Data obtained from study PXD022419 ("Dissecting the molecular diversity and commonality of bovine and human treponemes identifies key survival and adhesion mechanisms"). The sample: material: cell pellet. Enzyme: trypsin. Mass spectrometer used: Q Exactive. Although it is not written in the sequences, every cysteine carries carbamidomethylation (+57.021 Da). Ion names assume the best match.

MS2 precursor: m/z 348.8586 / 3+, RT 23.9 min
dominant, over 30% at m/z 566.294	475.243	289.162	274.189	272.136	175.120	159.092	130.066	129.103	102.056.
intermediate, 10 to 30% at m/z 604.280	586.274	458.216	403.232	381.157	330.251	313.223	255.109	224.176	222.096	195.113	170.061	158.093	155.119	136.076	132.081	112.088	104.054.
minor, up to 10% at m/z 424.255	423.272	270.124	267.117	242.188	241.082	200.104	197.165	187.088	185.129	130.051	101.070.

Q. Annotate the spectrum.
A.
| m/z | ion |
|---|---|
| 175.12 | y1 |
| 289.16 | y2 |
| 475.24 | y3 |
| 604.28 | y4 |
| 242.19 | b2 |
| 313.22 | b3 |
| 158.09 | y1-NH3 |
| 272.14 | y2-NH3 |
| 458.22 | y3-NH3 |
| 586.27 | y4-H2O |
| 224.18 | b2-H2O |
| 423.27 | b4-H2O |
| 424.26 | b4-NH3 |
| 185.13 | internal LA |
| 200.10 | internal AQ |
| 101.07 | Imm-Q |
| 102.06 | Imm-E |
| 112.09 | Imm-R-NH3 |
| 159.09 | Imm-W |

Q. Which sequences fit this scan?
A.
1) KLAQEWNR [99%]

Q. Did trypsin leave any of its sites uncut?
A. 1, namely after K1.